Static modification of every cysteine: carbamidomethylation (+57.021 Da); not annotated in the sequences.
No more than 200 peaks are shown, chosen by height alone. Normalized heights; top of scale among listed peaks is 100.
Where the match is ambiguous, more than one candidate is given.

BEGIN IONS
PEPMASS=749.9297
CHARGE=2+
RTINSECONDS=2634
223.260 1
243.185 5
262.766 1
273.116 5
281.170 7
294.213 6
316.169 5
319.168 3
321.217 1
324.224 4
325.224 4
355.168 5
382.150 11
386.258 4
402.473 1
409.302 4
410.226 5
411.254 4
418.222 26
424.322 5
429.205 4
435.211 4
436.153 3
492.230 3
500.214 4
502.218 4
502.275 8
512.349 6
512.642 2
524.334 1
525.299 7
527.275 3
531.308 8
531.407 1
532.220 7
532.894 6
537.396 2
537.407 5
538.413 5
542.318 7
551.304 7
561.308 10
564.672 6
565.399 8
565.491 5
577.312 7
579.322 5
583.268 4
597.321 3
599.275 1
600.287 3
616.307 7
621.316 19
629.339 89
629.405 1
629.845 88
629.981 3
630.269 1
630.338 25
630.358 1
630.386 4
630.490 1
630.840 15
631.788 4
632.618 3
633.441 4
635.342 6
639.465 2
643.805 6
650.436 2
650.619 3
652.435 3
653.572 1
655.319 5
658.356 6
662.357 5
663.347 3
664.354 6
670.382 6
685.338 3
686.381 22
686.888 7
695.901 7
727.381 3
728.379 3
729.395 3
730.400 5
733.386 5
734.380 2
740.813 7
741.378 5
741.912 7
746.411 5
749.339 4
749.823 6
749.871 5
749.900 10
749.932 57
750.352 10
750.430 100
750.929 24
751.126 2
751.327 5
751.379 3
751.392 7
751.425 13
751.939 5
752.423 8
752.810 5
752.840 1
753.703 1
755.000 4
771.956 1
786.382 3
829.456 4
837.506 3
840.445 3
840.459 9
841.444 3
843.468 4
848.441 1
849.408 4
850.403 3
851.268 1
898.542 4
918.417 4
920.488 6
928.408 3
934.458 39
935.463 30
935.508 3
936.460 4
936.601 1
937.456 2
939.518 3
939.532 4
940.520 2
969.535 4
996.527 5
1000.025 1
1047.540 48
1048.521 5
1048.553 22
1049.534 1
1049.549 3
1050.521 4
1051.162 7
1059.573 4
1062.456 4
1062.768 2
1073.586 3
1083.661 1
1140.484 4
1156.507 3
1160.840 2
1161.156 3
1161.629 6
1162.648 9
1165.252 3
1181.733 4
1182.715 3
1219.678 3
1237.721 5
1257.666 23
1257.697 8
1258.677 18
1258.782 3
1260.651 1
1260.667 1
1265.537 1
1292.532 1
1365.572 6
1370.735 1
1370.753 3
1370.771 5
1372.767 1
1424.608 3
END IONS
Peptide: KIPIISNAMLVGDK, probability 0.99
Chemical formula: C67H119N17O19S
Theoretical neutral mass: 1497.8589 Da
Precursor error: -9.4 ppm
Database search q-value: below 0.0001
Ion assignments: 273.116 int. SNA; 316.169 int. AML; 324.224 int. IPI; 411.254 int. PIIS; 418.222 y4; 525.299 int. PIISN; 531.308 y5; 537.407 a5; 565.399 b5; 629.339 y12^2; 629.845 y12^2 iso1; 652.435 b6; 662.357 y6; 733.386 y7; 749.932 parent^2; 750.430 parent^2 iso1; 750.929 parent^2 iso2; 837.506 b8; 934.458 y9; 935.463 y9 iso1; 936.460 y9 iso2; 937.456 y9 iso3; 1047.540 y10; 1048.553 y10 iso1; 1049.549 y10 iso2; 1237.721 b12; 1257.697 y12; 1370.771 y13

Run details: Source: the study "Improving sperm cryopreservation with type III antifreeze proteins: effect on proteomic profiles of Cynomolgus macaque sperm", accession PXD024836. Experimental condition: organism: Macaca fascicularis; material: sperm. Digested with trypsin. Note that the instrument was timsTOF Pro.